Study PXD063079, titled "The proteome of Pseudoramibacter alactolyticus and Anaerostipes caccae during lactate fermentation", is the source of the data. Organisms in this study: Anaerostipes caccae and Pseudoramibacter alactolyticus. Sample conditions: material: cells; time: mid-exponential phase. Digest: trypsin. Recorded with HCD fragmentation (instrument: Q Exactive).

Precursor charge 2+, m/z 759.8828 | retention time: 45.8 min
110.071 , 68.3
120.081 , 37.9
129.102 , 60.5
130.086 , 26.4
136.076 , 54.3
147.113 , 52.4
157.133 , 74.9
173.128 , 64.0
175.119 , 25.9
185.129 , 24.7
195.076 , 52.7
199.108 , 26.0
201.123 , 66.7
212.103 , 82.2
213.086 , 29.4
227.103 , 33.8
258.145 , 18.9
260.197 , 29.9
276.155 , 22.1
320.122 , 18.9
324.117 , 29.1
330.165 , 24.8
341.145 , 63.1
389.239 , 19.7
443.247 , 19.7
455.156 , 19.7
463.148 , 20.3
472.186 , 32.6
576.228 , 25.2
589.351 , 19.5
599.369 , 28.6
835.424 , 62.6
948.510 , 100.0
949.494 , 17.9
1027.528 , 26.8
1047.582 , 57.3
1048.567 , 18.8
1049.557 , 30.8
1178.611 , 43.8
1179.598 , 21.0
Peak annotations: {"y1-H2O+": 129.102, "y1-NH3+": 130.086, "y1+": 147.113, "b2-NH3+": 195.076, "internal-PE-CO": 199.108, "b2+": 212.103, "internal-PE": 227.103, "y2+": 260.197, "b3-NH3+": 324.117, "internal-TDI": 330.165, "b3+": 341.145, "internal-TDII": 443.247, "b4-NH3+": 455.156, "internal-MDTD": 463.148, "b4+": 472.186, "y5+": 589.351, "y7+": 835.424, "y8+": 948.510, "y9+": 1047.582, "y10+": 1178.611}
Candidate: NPEMVIMDTDIIK [0.99]
PTMs: none; Calculated monoisotopic mass: 1517.7470 Da; Mass error: +2.7 ppm; Explained intensity: 55%; Cleavages seen: 8 of 12; Neutral mass: 1517.751 Da; Residues whose order the peaks leave open: N1-P2, M7-D8, T9-I11